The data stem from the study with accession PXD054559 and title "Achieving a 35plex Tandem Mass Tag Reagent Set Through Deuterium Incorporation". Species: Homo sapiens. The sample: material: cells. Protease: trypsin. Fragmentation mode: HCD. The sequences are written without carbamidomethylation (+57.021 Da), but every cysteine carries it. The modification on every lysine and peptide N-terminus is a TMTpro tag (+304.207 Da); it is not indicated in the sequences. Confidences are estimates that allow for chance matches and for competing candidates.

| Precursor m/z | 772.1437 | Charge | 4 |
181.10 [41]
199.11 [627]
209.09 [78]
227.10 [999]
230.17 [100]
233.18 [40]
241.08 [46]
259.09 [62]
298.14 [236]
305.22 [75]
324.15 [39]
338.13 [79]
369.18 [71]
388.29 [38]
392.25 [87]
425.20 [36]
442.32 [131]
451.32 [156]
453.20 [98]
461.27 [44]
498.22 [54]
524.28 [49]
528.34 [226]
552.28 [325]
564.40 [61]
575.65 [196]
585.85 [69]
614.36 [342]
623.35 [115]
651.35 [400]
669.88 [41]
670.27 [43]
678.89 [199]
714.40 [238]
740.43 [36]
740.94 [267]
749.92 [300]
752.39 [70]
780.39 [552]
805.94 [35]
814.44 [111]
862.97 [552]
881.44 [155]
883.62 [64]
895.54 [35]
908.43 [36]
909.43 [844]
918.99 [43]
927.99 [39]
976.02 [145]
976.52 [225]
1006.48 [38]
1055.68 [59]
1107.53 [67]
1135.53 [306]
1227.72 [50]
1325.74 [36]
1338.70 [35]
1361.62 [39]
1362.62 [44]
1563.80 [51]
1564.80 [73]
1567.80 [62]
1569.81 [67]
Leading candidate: SCVEEPEPEPEAAEGDGDKK
Posterior probability: 99%
Other candidates: n/a
Formula: C112[13C]21H212N26[15N]6O48S
Monoisotopic mass: 3084.5379 Da
Explained intensity: 87%
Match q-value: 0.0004
From protein: Hepatoma-derived growth factor (HDGF, P51858)
Protein positions: 107-126
Protein's organism: Homo sapiens
Measured neutral mass: 3084.546 Da
Interpreted peaks:
* 227.10 = internal EP
* 909.43 = b5
* 199.11 = internal EP-CO
* 780.39 = b4
* 862.97 = y11^2
* 651.35 = b3
* 614.36 = y6^2
* 552.28 = b2
* 1135.53 = b7
* 749.92 = y9^2
* 714.40 = y8^2
* 298.14 = internal PEA
* 528.34 = y4^2
* 976.52 = y13^2 iso1
* 678.89 = y7^2
* 575.65 = y11^3
* 451.32 = y1
* 881.44 = a5
* 976.02 = y13^2
* 442.32 = y2^2
* 623.35 = a3
* 814.44 = y10^2
* 453.20 = internal EPEP
* 392.25 = b1
* 209.09 = internal EP-H2O
* 305.22 = intact tag
* 369.18 = internal PEAA
* 752.39 = a4
* 585.85 = y5^2
* 1107.53 = a7
* 883.62 = y2
* 259.09 = internal EE
* 1055.68 = y4
* 498.22 = internal PEAAE
* 1227.72 = y6
* 524.28 = a2
* 241.08 = internal EE-H2O
* 1362.62 = b9 iso1
* 918.99 = y12-NH3^2
* 669.88 = y7-H2O^2
* 324.15 = internal PEP
* 1361.62 = b9
* 1006.48 = b6